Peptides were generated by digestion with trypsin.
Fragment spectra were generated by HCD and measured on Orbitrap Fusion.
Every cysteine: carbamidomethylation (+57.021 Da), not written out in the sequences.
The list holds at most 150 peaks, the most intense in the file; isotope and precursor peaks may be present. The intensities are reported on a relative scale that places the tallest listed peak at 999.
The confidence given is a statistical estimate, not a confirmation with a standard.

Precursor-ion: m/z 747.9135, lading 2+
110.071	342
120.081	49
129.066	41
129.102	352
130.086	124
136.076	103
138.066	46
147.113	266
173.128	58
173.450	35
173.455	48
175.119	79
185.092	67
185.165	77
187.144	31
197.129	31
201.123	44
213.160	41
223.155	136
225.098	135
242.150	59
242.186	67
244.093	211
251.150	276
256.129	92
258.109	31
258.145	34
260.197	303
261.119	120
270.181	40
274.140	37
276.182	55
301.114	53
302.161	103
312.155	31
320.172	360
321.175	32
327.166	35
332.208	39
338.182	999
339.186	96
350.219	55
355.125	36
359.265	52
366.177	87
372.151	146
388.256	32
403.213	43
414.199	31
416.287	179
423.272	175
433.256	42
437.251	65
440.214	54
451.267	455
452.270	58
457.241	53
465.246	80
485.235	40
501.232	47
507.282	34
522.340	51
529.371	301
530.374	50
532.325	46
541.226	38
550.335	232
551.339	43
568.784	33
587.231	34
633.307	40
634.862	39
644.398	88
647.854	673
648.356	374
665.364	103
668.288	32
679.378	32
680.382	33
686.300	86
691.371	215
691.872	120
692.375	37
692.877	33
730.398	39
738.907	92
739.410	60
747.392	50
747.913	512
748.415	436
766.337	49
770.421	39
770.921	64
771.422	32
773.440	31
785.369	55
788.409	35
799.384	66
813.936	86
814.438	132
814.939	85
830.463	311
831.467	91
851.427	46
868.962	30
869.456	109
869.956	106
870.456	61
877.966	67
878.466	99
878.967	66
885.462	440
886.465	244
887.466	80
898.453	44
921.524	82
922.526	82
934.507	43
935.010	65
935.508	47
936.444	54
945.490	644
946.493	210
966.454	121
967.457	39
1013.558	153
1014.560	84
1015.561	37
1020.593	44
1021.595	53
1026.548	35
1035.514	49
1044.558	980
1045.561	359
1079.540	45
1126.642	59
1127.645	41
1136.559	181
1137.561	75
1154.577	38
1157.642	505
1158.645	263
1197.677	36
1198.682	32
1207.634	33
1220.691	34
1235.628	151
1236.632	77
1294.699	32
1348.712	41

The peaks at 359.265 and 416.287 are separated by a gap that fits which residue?
A residue mass of 57.021, that of glycine (G), matches the observed gap of 57.022.

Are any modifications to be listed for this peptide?
No modifications to list.

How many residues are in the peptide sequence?
A total of 14 residues.

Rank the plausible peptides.
LSHLVDGEDLGVLK
How sure: 99%

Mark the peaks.
| m/z | ion |
|---|---|
| 147.113 | y(1) |
| 260.197 | y(2) |
| 359.265 | y(3) |
| 416.287 | y(4) |
| 529.371 | y(5) |
| 644.398 | y(6) |
| 773.440 | y(7) |
| 830.463 | y(8) |
| 945.490 | y(9) |
| 1044.558 | y(10) |
| 1157.642 | y(11) |
| 1294.699 | y(12) |
| 647.854 | y(12)(2+) |
| 691.371 | y(13)(2+) |
| 201.123 | b(2) |
| 338.182 | b(3) |
| 451.267 | b(4) |
| 550.335 | b(5) |
| 665.364 | b(6) |
| 851.427 | b(8) |
| 966.454 | b(9) |
| 1079.540 | b(10) |
| 1136.559 | b(11) |
| 568.784 | b(11)(2+) |
| 1235.628 | b(12) |
| 1348.712 | b(13) |
| 129.102 | y(1)-18 |
| 130.086 | y(1)-17 |
| 242.186 | y(2)-18 |
| 1026.548 | y(10)-18 |
| 320.172 | b(3)-18 |
| 433.256 | b(4)-18 |
| 532.325 | b(5)-18 |
| 173.128 | a(2) |
| 423.272 | a(4) |
| 522.340 | a(5) |
| 1207.634 | a(12) |
| 738.907 | precursor-18(2+) |
| 747.913 | precursor(2+) |
| 185.165 | int. LV-28 |
| 213.160 | int. LV |
| 223.155 | int. HL-28 |
| 225.098 | int. SH |
| 251.150 | int. HL |
| 270.181 | int. LGV |
| 350.219 | int. HLV |
| 437.251 | int. SHLV |
| 465.246 | int. HLVD |
| 110.071 | H immonium |
| 321.175 | b(3)-18 13C |
| 339.186 | b(3) 13C |
| 452.270 | b(4) 13C |
| 530.374 | y(5) 13C |
| 551.339 | b(5) 13C |
| 648.356 | y(12)(2+) 13C |
| 691.872 | y(13)(2+) 13C |
| 692.375 | y(13)(2+) 13C2 |
| 692.877 | y(13)(2+) 13C3 |
| 739.410 | precursor-18(2+) 13C |
| 748.415 | precursor(2+) 13C |
| 831.467 | y(8) 13C |
| 946.493 | y(9) 13C |
| 967.457 | b(9) 13C |
| 1045.561 | y(10) 13C |
| 1137.561 | b(11) 13C |
| 1158.645 | y(11) 13C |
| 1236.632 | b(12) 13C |